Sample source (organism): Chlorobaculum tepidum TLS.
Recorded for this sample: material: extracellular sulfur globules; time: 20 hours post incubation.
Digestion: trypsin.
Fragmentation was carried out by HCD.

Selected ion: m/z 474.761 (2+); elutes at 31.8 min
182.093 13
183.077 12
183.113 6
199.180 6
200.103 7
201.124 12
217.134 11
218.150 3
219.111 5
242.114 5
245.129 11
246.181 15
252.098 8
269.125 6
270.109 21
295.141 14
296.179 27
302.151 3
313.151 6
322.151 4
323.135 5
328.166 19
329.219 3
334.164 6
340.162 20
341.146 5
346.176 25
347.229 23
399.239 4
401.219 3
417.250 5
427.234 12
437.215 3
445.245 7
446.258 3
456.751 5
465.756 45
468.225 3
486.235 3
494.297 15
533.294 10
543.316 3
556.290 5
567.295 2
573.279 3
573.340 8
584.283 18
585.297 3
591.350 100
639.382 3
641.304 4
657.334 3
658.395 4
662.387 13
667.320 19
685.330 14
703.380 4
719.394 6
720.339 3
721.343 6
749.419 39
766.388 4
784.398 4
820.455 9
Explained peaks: [(246.181, "y2 +VK"), (347.229, "y3 +T"), (494.297, "y4 +F"), (591.350, "y5 +P"), (296.179, "y5++"), (662.387, "y6 +A"), (749.419, "y7 +S"), (820.455, "y8 +A"), (200.103, "b2 +QA"), (329.219, "y3-H2O"), (573.340, "y5-H2O"), (182.093, "b2-H2O"), (183.077, "b2-NH3"), (269.125, "b3-H2O"), (270.109, "b3-NH3"), (340.162, "b4-H2O"), (341.146, "b4-NH3"), (437.215, "b5-H2O"), (584.283, "b6-H2O"), (685.330, "b7-H2O"), (784.398, "b8-H2O"), (465.756, "prec-H2O++"), (183.113, "internal TV-H2O"), (201.124, "internal TV"), (217.134, "internal PF-CO"), (245.129, "internal PF"), (328.166, "internal PFT-H2O"), (346.176, "internal PFT"), (445.245, "internal PFTV")]
Peptide candidates:
1. QASAPFTVK	firm, 99%
PTMs: none; Theoretical neutral mass: 947.5076 Da; Intensity explained: 74%; Cleavages seen: 7 of 8; Source protein: Thiol:disulfide interchange protein DsbD (dsbD, Q8KDH5); Residues: 96-104; Taxon: Chlorobaculum tepidum